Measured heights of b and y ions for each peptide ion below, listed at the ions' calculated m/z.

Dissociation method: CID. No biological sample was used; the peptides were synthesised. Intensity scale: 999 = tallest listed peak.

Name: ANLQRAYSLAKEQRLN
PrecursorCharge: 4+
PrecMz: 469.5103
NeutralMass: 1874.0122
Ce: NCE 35
mz_values: [186.087, 292.169, 299.171, 327.688, 353.537, 402.246, 407.891, 409.219, 429.743, 449.246, 452.735, 483.604, 486.285, 526.290, 529.801, 530.305, 563.985, 581.660, 601.999, 611.333, 646.852, 654.368]
intensity_values: [60, 10, 30, 20, 20, 10, 30, 40, 50, 10, 40, 190, 50, 480, 260, 240, 999, 10, 130, 100, 40, 10]
annotation: ["b2", "b5^2", "b3", "b6^2", "y9^3", "y3", "y10^3", "b7^2", "y7^2", "b12^3", "b8^2", "y12^3", "y8^2", "y13^3", "y9^2", "y4", "y14^3", "b15^3", "y15^3", "y10^2", "y11^2", "b6"]

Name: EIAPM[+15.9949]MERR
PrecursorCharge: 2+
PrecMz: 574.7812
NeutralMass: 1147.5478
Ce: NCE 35
mz_values: [175.119, 243.134, 296.155, 314.171, 331.220, 369.673, 418.199, 453.718, 460.263, 487.725, 510.260, 558.259, 591.303, 689.300, 818.342, 835.391, 906.428, 974.443]
intensity_values: [110, 40, 70, 70, 709, 20, 270, 230, 40, 20, 999, 100, 20, 30, 529, 50, 60, 130]
annotation: ["y1", "b2", "y4^2", "b3", "y2", "y5^2", "y6^2", "y7^2", "y3", "b8^2", "y8^2", "b5", "y4", "b6", "b7", "y6", "y7", "b8"]

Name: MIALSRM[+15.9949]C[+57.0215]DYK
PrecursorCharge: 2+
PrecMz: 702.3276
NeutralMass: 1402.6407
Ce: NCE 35
mz_values: [245.132, 310.176, 316.169, 425.203, 544.747, 547.743, 580.265, 585.234, 629.275, 636.807, 672.386, 732.269, 819.422, 888.370, 975.402, 979.452, 1088.486, 1094.479, 1159.523, 1257.542]
intensity_values: [30, 619, 50, 10, 40, 10, 110, 20, 20, 30, 110, 20, 10, 20, 70, 20, 30, 999, 60, 120]
annotation: ["b2", "y2", "b3", "y3", "y8^2", "b9^2", "y9^2", "y4", "b10^2", "y10^2", "b6", "y5", "b7", "y6", "y7", "b8", "y8", "b9", "y9", "b10"]

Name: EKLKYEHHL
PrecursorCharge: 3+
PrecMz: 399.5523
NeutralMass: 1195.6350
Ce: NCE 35
mz_values: [269.161, 349.666, 413.714, 470.256, 499.324, 533.277]
intensity_values: [71, 214, 143, 428, 357, 999]
annotation: ["y2", "y5^2", "y6^2", "y7^2", "b4", "b8^2"]